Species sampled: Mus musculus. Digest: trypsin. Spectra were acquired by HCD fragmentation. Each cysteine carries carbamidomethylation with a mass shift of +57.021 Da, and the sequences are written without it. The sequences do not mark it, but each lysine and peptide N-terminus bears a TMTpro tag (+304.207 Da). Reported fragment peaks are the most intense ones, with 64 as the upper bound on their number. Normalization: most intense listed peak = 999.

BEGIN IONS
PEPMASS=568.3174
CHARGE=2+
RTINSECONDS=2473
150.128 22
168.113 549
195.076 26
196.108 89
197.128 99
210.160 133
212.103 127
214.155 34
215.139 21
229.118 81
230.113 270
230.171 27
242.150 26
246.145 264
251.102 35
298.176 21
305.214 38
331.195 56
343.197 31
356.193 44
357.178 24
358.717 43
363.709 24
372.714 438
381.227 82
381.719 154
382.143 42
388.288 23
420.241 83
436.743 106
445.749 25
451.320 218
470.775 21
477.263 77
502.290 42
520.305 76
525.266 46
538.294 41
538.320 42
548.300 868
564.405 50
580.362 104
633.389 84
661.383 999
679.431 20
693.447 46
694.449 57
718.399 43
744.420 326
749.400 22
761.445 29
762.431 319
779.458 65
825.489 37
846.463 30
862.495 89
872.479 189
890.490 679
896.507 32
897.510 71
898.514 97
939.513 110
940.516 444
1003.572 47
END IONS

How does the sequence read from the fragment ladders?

The precursor is at m/z 568.3174, its charge is 2+, and its neutral mass is 1134.620 Da.

b ions, from the N-terminus, starting at a proton (1.007):
b1 420.241: +419.234 = D with the terminal +304.21
b2 477.263: +57.022 = G
b3 548.300: +71.037 = A
b4 661.383: +113.083 = L/I
b5 762.431: +101.048 = T
b6 890.490: +128.059 = Q
b7 1003.572: +113.082 = L/I
Gap between the last b ion and the whole peptide (MH+, less water): 114.04 = N

The peptide in the match is DGALTQLN, at 1134.621 Da by calculation. Note that the steps do not separate L from I.

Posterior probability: 0.99
Interpreted peaks: 197.128 [internal LT-H2O] | 212.103 [internal TQ-H2O] | 214.155 [internal QL-CO] | 215.139 [internal LT] | 229.118 [y2-NH3] | 230.113 [internal TQ] | 242.150 [internal QL] | 246.145 [y2] | 305.214 [intact tag] | 343.197 [internal LTQ] | 356.193 [y3-H2O] | 357.178 [y3-NH3] | 420.241 [b1] | 477.263 [b2] | 520.305 [a3] | 548.300 [b3] | 633.389 [a4] | 661.383 [b4] | 744.420 [b5-H2O] | 762.431 [b5] | 862.495 [a6] | 872.479 [b6-H2O] | 890.490 [b6] | 1003.572 [b7]